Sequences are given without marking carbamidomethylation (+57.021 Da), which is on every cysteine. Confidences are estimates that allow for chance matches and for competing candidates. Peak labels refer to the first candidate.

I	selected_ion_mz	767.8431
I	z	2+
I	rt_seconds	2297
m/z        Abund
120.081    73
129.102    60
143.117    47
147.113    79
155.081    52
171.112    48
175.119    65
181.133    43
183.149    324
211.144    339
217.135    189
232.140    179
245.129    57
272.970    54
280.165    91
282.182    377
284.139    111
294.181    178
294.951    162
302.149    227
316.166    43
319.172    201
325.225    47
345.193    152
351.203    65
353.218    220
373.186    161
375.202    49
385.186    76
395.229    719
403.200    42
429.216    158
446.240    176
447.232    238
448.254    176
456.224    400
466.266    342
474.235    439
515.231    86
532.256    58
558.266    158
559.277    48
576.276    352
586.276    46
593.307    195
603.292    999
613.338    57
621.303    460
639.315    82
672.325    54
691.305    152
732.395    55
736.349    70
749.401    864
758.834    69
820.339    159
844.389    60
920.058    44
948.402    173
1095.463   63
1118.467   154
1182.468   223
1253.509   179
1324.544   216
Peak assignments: 175.119 (y1 +R), 232.140 (y2 +G), 319.172 (y3 +S), 447.232 (y4 +Q), 576.276 (y5 +E), 691.305 (y6 +D), 820.339 (y7 +E), 948.402 (y8 +Q), 1182.468 (y10 +SM(ox)), 1253.509 (y11 +A), 1324.544 (y12 +A), 211.144 (b2 +PL), 282.182 (b3 +A), 353.218 (b4 +A), 844.389 (b8), 302.149 (y3-NH3), 429.216 (y4-H2O), 558.266 (y5-H2O), 1118.467 (y10-CH4SO), 183.149 (a2), 325.225 (a4), 758.834 (prec-H2O^2)
Matches: {"PLAASM(ox)QEDEQSGR": "99%"}
Mods: oxidation on M6 | Error: -0.8 ppm | Matched intensity: 37% | Backbone bonds with an ion: 11 of 13 | Protein: Vesicle-trafficking protein SEC22b (SEC22B, O75396) | Residues: 15-28 | Protein's organism: Homo sapiens | Measured neutral mass: 1533.672 Da | Order not fixed by the main ion series: P1-L2, S5-M6

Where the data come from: The sample is from Homo sapiens. Frag. method: HCD.